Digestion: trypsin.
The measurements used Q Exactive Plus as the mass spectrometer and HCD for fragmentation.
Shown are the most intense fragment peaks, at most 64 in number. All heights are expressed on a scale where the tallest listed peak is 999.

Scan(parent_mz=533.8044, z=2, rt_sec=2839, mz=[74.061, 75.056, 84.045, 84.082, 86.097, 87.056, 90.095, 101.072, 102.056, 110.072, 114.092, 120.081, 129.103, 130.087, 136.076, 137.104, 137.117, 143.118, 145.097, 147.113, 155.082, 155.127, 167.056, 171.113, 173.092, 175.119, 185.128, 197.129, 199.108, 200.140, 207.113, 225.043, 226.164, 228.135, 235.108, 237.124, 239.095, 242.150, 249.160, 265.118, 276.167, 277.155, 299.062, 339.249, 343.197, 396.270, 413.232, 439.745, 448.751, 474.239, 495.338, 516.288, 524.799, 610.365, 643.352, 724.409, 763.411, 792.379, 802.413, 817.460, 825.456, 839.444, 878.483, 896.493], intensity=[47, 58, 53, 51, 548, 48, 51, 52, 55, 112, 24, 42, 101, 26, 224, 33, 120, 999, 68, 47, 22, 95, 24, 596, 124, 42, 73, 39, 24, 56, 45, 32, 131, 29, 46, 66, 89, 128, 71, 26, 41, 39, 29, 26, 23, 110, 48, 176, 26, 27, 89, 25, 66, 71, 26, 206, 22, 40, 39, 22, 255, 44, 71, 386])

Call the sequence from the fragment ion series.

The 2+ precursor at m/z 533.8044 corresponds to a neutral mass of 1065.594 Da.

Here is the y series, read from the C-terminus and starting from water plus a proton (19.018):
y1 155.127: +136.109 = K(+8.01)
y2 226.164: +71.037 = A
y3 339.249: +113.085 = L/I
y4 396.270: +57.021 = G
y5 495.338: +99.068 = V
y6 610.365: +115.027 = D
y7 724.409: +114.044 = N
y8 825.456: +101.047 = T
y9 896.493: +71.037 = A
Step from the last y ion to MH+: 170.11 = tentatively A + V, or G + L/I, order unknown

b ions, from the N-terminus, starting at a proton (1.007):
b2 171.113: +170.106 = tentatively A + V, or G + L/I, order unknown
b3 242.150: +71.037 = A
b4 343.197: +101.047 = T

What the steps support is {170.106}ATNDVGLAK(+8.01); they leave the rest open. L stands for leucine or isoleucine, which have the same mass.

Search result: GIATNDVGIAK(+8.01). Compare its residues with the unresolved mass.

170.106 = GI (calculated 170.106)
Its calculated mass is 1065.591 Da, and the precursor gives 1065.594.

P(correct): 99%
Ions assigned:
143.12  a2
171.11  b2
86.10  imm L/I
896.49  y9
825.46  y8
724.41  y7
439.75  y9-H2O 2+
226.16  y2
242.15  b3
173.09  int AT
137.12  y1-H2O
396.27  y4
155.13  y1
495.34  y5
185.13  int IA
610.37  y6
878.48  y9-H2O
145.10  int AT-CO
524.80  p-H2O 2+
87.06  imm N
413.23  y8 2+
74.06  imm T
339.25  y3
448.75  y9 2+
343.20  b4
155.08  int AT-H2O